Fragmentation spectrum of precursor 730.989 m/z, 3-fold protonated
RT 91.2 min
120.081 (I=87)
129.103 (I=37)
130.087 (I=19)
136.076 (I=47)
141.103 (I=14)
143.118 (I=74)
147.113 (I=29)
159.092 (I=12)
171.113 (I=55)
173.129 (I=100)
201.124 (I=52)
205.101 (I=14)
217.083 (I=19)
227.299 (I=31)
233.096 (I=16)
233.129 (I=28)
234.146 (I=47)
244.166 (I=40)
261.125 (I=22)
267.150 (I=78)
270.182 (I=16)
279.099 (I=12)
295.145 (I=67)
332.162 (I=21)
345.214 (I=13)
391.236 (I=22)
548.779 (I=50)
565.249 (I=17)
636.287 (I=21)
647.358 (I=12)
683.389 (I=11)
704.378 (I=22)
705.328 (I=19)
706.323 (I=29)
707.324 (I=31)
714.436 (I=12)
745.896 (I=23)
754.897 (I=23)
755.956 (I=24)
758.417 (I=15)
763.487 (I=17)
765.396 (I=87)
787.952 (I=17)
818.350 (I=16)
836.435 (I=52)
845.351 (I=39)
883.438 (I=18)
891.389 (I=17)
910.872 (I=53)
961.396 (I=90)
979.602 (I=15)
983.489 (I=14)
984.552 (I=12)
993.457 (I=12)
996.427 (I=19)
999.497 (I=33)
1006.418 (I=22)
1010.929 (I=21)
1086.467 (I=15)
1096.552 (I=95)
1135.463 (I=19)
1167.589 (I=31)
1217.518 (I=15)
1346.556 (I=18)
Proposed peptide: GLVTMEDVEMASAQAASEDSK with a sodium ion in place of a proton (+21.982 Da) (unlocalised) (probable)
Labelled peaks:
  129.103 y1-H2O
  130.087 y1-NH3
  143.118 a2
  147.113 y1
  171.113 b2
  234.146 y2
  270.182 b3
  565.249 y5
  636.287 y6
  707.324 y7
  818.350 y8-NH3
  845.351 y16²⁺
  910.872 y17²⁺
  961.396 y18²⁺
  993.457 y10
  996.427 b9
  1010.929 y19²⁺
  1346.556 y13

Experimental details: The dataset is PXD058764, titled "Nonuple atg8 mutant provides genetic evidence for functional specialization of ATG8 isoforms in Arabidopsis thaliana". The biological material was derived from Arabidopsis thaliana. The protease used was trypsin. The instrument in this experiment was Orbitrap Exploris 480; ions were fragmented by HCD.